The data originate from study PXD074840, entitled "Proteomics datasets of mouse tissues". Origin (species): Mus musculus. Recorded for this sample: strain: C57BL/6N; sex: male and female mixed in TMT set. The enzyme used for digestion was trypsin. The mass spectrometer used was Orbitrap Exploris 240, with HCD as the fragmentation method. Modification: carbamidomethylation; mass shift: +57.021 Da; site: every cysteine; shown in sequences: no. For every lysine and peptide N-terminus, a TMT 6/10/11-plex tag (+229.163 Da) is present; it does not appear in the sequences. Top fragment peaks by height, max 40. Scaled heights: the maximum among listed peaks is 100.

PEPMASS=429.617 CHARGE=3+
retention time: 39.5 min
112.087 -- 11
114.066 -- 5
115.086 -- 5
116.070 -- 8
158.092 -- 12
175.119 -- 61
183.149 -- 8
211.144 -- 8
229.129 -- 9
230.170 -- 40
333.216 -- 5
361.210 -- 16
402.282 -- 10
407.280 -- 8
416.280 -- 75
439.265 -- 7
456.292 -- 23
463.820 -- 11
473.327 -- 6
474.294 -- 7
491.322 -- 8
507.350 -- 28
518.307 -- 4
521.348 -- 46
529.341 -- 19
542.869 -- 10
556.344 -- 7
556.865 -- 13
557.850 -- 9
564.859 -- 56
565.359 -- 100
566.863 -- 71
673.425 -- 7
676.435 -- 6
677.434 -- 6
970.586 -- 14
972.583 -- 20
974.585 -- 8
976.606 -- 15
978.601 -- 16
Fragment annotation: 112.09: imm. R-NH3; 158.09: y1-NH3+; 175.12: y1+; 229.13: y2-NH3+; 230.17: whole tag; 333.22: a1+; 361.21: b1+; 407.28: y5++; 416.28: b3++; 439.27: y4-NH3+; 456.29: y4+; 463.82: y6++; 474.29: b2+; 521.35: b5++; 556.87: b6++
Interpretation: MLKPLAR
Posterior probability: 0.99
Next best: nothing close
Theoretical neutral mass: 1285.8310 Da; Explained intensity: 43%; Bonds covered: 5 of 6; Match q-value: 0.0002; Residues whose order the peaks leave open: P4-L5